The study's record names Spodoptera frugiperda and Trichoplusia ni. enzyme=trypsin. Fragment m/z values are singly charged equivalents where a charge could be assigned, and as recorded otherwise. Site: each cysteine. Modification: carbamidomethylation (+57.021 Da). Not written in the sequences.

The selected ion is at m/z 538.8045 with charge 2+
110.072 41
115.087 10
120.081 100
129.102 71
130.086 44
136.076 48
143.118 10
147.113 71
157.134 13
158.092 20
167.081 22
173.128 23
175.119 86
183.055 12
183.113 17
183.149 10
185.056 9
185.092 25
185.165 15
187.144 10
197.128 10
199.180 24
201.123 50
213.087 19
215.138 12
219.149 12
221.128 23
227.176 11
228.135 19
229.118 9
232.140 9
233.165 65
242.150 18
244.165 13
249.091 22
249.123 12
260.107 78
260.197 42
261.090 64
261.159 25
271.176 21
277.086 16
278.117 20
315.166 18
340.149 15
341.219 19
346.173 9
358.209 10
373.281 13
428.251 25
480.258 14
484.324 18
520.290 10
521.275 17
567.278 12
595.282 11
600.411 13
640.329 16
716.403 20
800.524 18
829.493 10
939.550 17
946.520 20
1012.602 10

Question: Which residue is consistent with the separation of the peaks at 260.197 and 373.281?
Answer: The step is 113.084; leucine or isoleucine (L/I) has residue mass 113.084 and matches it.

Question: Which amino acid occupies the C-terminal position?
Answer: Lysine, i.e. K.

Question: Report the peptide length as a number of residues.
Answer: 9 residues.

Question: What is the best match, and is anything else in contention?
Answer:
* M(ox)ESINLIIK (very strong)

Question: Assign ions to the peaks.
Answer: 129.102 (y1-H2O) | 130.086 (y1-NH3) | 147.113 (y1) | 213.087 (b2-CH4SO) | 249.091 (a2) | 260.197 (y2) | 277.086 (b2) | 373.281 (y3) | 600.411 (y5) | 640.329 (b6-CH4SO) | 800.524 (y7)

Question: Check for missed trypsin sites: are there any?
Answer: None present.

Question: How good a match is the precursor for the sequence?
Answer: Theoretical m/z 538.8046; mass error -0.3 ppm.

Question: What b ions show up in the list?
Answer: b2.

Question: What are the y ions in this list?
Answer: y1, y2, y3, y5 and y7.